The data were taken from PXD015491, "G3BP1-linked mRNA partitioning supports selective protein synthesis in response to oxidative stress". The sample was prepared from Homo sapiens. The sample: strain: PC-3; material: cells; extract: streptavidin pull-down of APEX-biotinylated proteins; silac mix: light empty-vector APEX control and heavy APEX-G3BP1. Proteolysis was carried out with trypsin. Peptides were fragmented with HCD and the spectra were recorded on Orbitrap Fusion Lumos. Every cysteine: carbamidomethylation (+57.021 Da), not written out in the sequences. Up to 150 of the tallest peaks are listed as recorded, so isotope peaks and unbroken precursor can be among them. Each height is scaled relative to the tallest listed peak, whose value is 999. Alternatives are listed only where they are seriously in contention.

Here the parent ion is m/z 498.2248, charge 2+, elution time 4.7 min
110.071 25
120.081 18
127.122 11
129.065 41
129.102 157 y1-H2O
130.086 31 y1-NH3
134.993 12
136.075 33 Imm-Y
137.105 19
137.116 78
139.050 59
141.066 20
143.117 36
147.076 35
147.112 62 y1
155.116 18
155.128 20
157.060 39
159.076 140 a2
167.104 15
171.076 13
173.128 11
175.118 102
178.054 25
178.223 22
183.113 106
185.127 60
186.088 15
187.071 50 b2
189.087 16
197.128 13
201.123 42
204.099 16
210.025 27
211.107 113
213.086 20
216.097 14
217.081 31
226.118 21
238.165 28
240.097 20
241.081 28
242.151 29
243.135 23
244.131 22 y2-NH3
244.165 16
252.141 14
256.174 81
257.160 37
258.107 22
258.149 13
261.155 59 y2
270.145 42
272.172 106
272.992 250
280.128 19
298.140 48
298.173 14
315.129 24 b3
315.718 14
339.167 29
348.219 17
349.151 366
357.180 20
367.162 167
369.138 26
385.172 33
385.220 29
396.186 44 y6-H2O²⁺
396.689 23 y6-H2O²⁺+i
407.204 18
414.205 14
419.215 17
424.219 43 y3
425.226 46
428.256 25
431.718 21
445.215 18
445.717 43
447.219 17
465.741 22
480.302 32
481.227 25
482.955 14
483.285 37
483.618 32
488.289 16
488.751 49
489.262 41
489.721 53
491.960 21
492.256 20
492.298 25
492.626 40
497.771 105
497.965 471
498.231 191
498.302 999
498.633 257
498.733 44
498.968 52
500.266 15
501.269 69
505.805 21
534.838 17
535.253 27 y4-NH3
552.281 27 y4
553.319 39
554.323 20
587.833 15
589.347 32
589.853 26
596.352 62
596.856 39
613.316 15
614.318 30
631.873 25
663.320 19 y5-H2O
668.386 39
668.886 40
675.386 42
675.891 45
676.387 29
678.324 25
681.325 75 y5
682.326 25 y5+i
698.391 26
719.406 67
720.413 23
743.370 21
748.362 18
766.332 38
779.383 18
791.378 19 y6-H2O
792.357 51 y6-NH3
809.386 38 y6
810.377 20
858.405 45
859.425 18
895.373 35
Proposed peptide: DAQEQYNK 0.99
Theoretical neutral mass: 994.4356 Da
Mass error: -0.5 ppm
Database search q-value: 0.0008
Source protein: Protein diaphanous homolog 1 (DIAPH1, O60610)
Position in protein: 1096-1103
Protein's organism: Homo sapiens
Stretches of unproven order: D1-A2